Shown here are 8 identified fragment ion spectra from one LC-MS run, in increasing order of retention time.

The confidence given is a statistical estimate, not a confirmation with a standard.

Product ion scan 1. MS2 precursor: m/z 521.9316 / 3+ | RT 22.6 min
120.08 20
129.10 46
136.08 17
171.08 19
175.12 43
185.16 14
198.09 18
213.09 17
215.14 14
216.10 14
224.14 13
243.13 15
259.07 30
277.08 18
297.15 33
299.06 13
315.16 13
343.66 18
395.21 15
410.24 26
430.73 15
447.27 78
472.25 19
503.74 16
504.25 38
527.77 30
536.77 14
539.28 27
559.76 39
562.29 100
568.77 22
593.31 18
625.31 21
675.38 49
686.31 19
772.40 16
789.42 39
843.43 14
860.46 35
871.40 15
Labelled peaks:
  175.12 y1+
  198.09 b2-H2O+
  215.14 int IE-CO
  216.10 b2+
  224.14 y4++
  243.13 int IE
  259.07 int EM[Oxidation]-H2O
  277.08 int EM[Oxidation]
  297.15 b3-H2O+
  315.16 b3+
  395.21 y7++
  410.24 b4-H2O+
  430.73 y8++
  447.27 y4+
  472.25 y9-CH4SO++
  504.25 y9++
  536.77 y10-CH4SO++
  539.28 b5-H2O+
  559.76 y10-H2O++
  562.29 y5+
  568.77 y10++
  593.31 y11-CH4SO++
  625.31 y11++
  675.38 y6+
  686.31 b6-H2O+
  772.40 y7-NH3+
  789.42 y7+
  843.43 y8-NH3+
  860.46 y8+
  871.40 b8-H2O+
Peptide candidates: {"QSVIEM[Oxidation]ANLDGSKR": 0.99}
Protein: Pro-epidermal growth factor (EGF, P01133)

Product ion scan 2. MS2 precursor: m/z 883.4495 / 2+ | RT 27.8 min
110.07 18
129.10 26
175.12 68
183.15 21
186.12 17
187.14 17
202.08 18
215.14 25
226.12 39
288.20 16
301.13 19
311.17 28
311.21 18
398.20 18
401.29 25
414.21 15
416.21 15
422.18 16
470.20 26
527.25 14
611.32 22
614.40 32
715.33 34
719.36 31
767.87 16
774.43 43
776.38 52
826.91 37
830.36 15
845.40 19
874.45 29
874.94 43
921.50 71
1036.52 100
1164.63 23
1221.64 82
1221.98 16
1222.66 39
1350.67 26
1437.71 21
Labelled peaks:
  175.12 y1+
  186.12 int GK
  187.14 a2+
  202.08 int NS
  215.14 b2+
  288.20 y2+
  311.17 b3-H2O+
  398.20 b4-H2O+
  401.29 y3+
  416.21 b4+
  527.25 b5-H2O+
  611.32 y11++
  614.40 y6+
  719.36 y13++
  767.87 y14-NH3++
  774.43 y7+
  776.38 y14++
  826.91 y15++
  845.40 b8+
  874.94 parent-NH3++
  921.50 y8+
  1036.52 y9+
  1164.63 y10+
  1221.64 y11+
  1350.67 y12+
  1437.71 y13+
Peptide candidates: {"LTNSEGKDFC[Carbamidomethyl]GGVIIR": 0.99}
Protein: Vitamin K-dependent protein Z (PROZ, P22891)

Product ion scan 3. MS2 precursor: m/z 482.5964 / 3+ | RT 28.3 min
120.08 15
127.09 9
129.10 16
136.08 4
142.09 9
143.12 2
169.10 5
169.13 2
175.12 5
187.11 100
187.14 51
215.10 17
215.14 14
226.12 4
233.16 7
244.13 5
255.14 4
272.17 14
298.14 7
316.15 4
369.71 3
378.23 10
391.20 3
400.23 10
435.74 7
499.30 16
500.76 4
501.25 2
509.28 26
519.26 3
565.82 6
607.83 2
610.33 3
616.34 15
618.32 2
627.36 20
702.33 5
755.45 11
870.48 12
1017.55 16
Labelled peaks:
  120.08 imm. F
  175.12 y1+
  187.11 a2+
  187.14 int TI-CO
  215.10 b2+
  215.14 int TI
  226.12 int QP
  244.13 int DK
  255.14 y2-NH3+
  272.17 y2+
  298.14 b3-H2O+
  316.15 b3+
  369.71 y6-NH3++
  378.23 y6++
  391.20 int FDK
  400.23 y3+
  435.74 y7++
  499.30 y4+
  500.76 y8-NH3++
  509.28 y8++
  519.26 int FDKQ
  565.82 y9++
  607.83 y10-NH3++
  610.33 y5-NH3+
  616.34 y10++
  627.36 y5+
  755.45 y6+
  870.48 y7+
  1017.55 y8+
Peptide candidates: {"DVTIFDKQVQPR": 0.99}
Protein: Low-density lipoprotein receptor-related protein 2 (LRP2, P98164)

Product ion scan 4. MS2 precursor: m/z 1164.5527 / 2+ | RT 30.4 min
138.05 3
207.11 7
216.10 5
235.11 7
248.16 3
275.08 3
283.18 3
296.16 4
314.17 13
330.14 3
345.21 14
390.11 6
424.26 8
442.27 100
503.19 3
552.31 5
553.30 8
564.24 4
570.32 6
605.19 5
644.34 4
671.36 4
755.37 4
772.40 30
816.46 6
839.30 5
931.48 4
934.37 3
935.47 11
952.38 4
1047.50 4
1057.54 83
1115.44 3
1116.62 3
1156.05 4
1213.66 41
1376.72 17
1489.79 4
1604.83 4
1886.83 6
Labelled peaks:
  207.11 a2+
  216.10 int SQ
  235.11 b2+
  248.16 y2+
  275.08 int NC[Carbamidomethyl]
  283.18 int PGK
  296.16 int PPT
  330.14 int SQN
  345.21 y3+
  390.11 int NC[Carbamidomethyl]D
  424.26 y4-H2O+
  442.27 y4+
  503.19 int NC[Carbamidomethyl]DI
  552.31 y5-H2O+
  553.30 y5-NH3+
  564.24 b5+
  570.32 y5+
  644.34 int PGKDFV
  816.46 y7+
  839.30 b7+
  931.48 y8+
  934.37 b8-H2O+
  952.38 b8+
  1047.50 y18++
  1115.44 b9+
  1156.05 parent-NH3++
  1213.66 y11+
  1376.72 y12+
  1489.79 y13+
  1604.83 y14+
  1886.83 b16+
Peptide candidates: {"SFSQNC[Carbamidomethyl]DIYPGKDFVQPPTK": 0.99}
Protein: Kininogen-1 (KNG1, P01042)

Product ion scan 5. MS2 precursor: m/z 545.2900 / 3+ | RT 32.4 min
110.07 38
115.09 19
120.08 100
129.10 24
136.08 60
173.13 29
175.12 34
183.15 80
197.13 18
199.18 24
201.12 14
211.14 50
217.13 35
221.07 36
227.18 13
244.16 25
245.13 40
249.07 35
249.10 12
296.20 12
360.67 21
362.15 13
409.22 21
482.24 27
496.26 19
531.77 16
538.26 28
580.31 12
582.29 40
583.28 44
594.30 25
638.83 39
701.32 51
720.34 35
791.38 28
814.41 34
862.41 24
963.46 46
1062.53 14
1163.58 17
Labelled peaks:
  110.07 imm. H
  120.08 imm. F
  136.08 imm. Y
  173.13 int TV-CO
  175.12 y1+
  183.15 int PI-CO
  199.18 int II-CO
  201.12 int TV
  211.14 int PI
  217.13 a2+
  227.18 int II
  245.13 b2+
  360.67 y6++
  482.24 y9++
  531.77 y10++
  582.29 y11++
  583.28 y5+
  638.83 y12++
  720.34 y6+
  791.38 y7+
  862.41 y8+
  963.46 y9+
  1062.53 y10+
  1163.58 y11+
Peptide candidates: {"FPIITVTAAHSGTYR": 0.90}
Protein: Platelet glycoprotein VI (GP6, Q9HCN6)

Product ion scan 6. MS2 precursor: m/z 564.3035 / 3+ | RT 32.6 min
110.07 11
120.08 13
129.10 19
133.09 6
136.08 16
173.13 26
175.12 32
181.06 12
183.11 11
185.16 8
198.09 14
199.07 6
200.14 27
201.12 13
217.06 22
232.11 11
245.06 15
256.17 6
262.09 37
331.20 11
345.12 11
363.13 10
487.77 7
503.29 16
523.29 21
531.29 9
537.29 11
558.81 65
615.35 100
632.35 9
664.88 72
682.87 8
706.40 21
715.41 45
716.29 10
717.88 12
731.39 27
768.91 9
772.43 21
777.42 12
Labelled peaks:
  173.13 int TV-CO
  175.12 y1+
  183.11 int TV-H2O
  198.09 b2-CH4SO+
  201.12 int TV
  245.06 b2-NH3+
  256.17 int IAA
  262.09 b2+
  345.12 b3-H2O+
  363.13 b3+
  487.77 y8++
  503.29 y4+
  523.29 y9++
  537.29 b10++
  558.81 y10++
  615.35 y11++
  664.88 y12++
  706.40 y13-H2O++
  715.41 y13++
  772.43 y14++
Peptide candidates: {"M[Oxidation]NTVIAALSRDTINR": 0.99}
Protein: Corticosteroid-binding globulin (SERPINA6, P08185)

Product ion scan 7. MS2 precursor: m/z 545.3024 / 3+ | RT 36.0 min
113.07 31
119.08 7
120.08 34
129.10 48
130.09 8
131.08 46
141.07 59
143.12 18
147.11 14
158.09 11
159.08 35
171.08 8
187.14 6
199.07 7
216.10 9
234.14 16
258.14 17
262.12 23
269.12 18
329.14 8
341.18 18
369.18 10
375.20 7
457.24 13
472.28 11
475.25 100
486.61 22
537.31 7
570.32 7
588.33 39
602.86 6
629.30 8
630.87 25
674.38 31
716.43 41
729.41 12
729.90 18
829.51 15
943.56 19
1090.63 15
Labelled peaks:
  120.08 imm. F
  129.10 y1-H2O+
  130.09 y1-NH3+
  131.08 a2+
  141.07 b2-H2O+
  147.11 y1+
  159.08 b2+
  216.10 int QS
  234.14 y2+
  258.14 int SGI
  262.12 int FN
  269.12 b3-H2O+
  329.14 int PGSS
  375.20 int IFN
  457.24 y5-H2O+
  472.28 y9++
  475.25 y5+
  537.31 y10-NH3++
  570.32 y6-H2O+
  588.33 y6+
  630.87 y12++
  674.38 y13++
  716.43 y7+
  729.41 y14-H2O++
  729.90 y14-NH3++
  829.51 y8+
  943.56 y9+
  1090.63 y10+
Peptide candidates: {"GTQSGIFNIKLPGSSK": 0.99}
Protein: Fibrinogen alpha chain (FGA, P02671)

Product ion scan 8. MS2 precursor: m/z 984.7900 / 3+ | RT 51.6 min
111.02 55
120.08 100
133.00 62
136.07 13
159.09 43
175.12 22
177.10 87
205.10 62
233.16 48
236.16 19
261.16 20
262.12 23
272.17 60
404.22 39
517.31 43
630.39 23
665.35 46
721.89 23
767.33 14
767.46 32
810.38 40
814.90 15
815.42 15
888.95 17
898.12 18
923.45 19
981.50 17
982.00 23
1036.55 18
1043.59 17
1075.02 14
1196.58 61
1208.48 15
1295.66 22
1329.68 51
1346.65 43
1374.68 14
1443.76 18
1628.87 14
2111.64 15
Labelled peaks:
  120.08 imm. F
  136.07 imm. Y
  159.09 imm. W
  175.12 y1+
  404.22 y3+
  517.31 y4+
  630.39 y5+
  665.35 y11++
  721.89 y12++
  767.46 y6+
  981.50 y16++
  982.00 y16++ isotope
  1043.59 y8+
  1196.58 y20++
  1329.68 y11+
  1628.87 y13+
Peptide candidates: {"[Acetyl]-FGSLNDEGEGEFWLGNDYLHLLTQR": 0.90}
Protein: Fibrinogen alpha chain (FGA, P02671)

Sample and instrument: The sample is from Homo sapiens. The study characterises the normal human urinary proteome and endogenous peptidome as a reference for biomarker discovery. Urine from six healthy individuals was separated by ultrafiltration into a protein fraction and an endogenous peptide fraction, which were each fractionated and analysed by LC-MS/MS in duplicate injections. Experimental condition: material: urine; clinical group: healthy; extract: protein fraction (ultrafiltration retentate, digested); fraction: fraction 6; method: LC-MS/MS, Q Exactive. The technique used to fragment the peptides was HCD.